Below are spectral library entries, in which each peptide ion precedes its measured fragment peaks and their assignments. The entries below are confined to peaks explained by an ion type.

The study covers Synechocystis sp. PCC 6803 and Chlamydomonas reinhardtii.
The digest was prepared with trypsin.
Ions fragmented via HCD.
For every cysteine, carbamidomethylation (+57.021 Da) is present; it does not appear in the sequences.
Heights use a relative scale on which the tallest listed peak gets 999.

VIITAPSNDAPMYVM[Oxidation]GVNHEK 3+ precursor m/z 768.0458
129.102 82 y1-H2O;
136.075 61 immonium Y;
185.092 66 internal PS;
185.165 999 a2;
197.128 218 internal IT-H2O;
213.160 920 b2;
215.138 116 internal IT;
281.125 66 internal PSN-H2O;
299.134 103 internal PSN;
326.244 113 b3;
409.280 137 b4-H2O;
413.214 145 y3;
414.161 427 internal PSND;
480.314 79 b5-H2O;
485.198 444 internal PSNDA;
527.257 235 y4;
546.761 76 y9++;
660.807 177 y11++;
683.346 205 y6;
766.384 131 y7-CH4SO;
830.384 232 y7;
870.905 152 y16-CH4SO++;
893.893 66 y16-H2O++;
902.900 448 y16++;
1092.515 179 y9;
1223.547 67 y10;
1256.607 497 y11-CH4SO;
1320.605 885 y11;
1327.636 79 y12-CH4SO;
1391.640 173 y12
Confidence: confident, 99%

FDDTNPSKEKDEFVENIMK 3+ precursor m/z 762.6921
120.081 999 immonium F;
129.102 271 y1-H2O;
147.112 120 y1;
235.108 244 a2;
260.143 77 y2-H2O;
263.102 191 b2;
278.153 225 y2;
378.128 119 b3;
391.236 75 y3;
442.226 93 internal PSKE;
461.164 74 b4-H2O;
479.175 107 b4;
505.278 92 y4;
634.322 125 y5;
838.425 87 y14-H2O++;
847.426 554 y14++;
904.436 101 y15++;
1012.479 166 y17++;
1069.987 109 y18++;
1124.523 164 y9
Confidence: confident, 99%